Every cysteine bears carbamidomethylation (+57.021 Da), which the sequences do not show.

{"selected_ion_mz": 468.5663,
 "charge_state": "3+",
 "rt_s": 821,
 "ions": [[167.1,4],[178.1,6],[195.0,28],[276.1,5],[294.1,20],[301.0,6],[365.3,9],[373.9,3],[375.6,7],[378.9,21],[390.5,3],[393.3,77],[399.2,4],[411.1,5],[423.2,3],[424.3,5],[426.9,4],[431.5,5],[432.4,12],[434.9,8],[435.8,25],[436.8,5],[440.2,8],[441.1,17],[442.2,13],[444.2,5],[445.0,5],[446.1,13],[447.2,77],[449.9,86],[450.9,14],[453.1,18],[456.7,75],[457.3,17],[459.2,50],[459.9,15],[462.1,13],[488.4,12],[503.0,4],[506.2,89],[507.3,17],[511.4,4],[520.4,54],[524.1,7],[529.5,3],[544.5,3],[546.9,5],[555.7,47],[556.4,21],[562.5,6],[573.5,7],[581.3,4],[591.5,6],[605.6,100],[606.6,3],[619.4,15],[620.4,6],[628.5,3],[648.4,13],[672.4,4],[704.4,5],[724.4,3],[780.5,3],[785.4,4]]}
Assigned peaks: 167.1 a2, 195.0 b2, 276.1 b3-H2O, 294.1 b3, 365.3 b4, 378.9 y6^2, 393.3 b8^2, 449.9 b9^2 or y12^3, 462.1 b5, 506.2 y4, 507.3 y4 13C, 520.4 y9^2, 555.7 y10^2, 605.6 y11^2, 619.4 y5, 620.4 y5 13C, 648.4 b7, 785.4 b8
ID: GHVAPGEHLPSM[Oxidation]R (confidence 99%)
PTMs: oxidation on M12
Molecular formula: C59H94N20O18S
Error: -0.4 ppm
Bonds covered: 7 of 12
Source protein: GntR family regulatory protein (NWMN_1870, A0A0H3KHM2)
Protein positions: 53-65
Organism: Staphylococcus aureus
Measured neutral mass: 1402.677 Da

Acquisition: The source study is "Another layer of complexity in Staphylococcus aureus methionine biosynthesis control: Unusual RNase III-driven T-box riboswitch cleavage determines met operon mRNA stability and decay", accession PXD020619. The sample was prepared from Staphylococcus aureus subsp. aureus str. Newman. Sample conditions: strain: Newman; material: cells; medium: chemically defined medium without methionine; treatment: methionine addition after methionine deprivation; dose: 10 mM methionine; time: 60 min after methionine addition; method: Orbitrap Elite, label-free. Peptides were generated by digestion with trypsin. Fragmentation method: CID. Fragment tolerance: 0.5 m/z.